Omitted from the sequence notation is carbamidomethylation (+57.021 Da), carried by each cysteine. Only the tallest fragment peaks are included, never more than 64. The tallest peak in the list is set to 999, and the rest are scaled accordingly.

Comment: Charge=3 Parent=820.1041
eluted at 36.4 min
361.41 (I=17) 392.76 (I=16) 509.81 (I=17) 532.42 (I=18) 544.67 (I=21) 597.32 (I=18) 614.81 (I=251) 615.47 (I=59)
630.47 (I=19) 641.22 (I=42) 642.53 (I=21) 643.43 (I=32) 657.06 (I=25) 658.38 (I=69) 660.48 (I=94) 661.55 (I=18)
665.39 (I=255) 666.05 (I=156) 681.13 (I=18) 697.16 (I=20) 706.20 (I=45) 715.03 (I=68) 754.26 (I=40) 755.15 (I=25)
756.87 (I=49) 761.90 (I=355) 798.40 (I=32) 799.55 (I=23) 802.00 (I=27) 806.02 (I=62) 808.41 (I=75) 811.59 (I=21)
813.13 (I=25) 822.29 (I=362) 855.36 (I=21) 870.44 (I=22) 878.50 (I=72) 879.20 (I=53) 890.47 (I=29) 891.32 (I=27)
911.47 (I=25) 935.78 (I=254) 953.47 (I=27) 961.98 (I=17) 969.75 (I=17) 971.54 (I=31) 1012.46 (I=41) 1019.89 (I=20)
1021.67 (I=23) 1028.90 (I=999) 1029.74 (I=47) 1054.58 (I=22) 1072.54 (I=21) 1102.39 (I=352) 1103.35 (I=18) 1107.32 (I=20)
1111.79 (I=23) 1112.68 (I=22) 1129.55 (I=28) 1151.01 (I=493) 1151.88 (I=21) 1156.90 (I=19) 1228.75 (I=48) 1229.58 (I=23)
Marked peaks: y11 2+ at 614.81; y6 at 660.48; y6 isotope at 661.55; y12 2+ at 665.39; y13 2+ at 715.03; b7-H2O at 798.40; y15 2+ at 822.29; y16 2+ at 878.50; y8 at 890.47; b8-H2O at 911.47; y17 2+ at 935.78; y18 2+ at 1028.90; y19 2+ at 1102.39; b10 at 1129.55; y20 2+ at 1151.01; y11 at 1228.75; y11 isotope at 1229.58
Best match: GTPFWNLLTVTPIKDDQGNTIK - very high, 99%
Mods: none | Elemental formula: C112H176N28O34 | Precursor mass error: +0.0 ppm | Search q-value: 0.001 | Order taken from the database: G1-T2, L8-T9, P12-K14, Q17-K22

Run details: organism=Arabidopsis thaliana. Sample details: material: recombinant phototropin2 protein. For digestion, trypsin was used. How were the spectra acquired? On LTQ Orbitrap, using CID. Fragment m/z values are accurate only to about 0.5.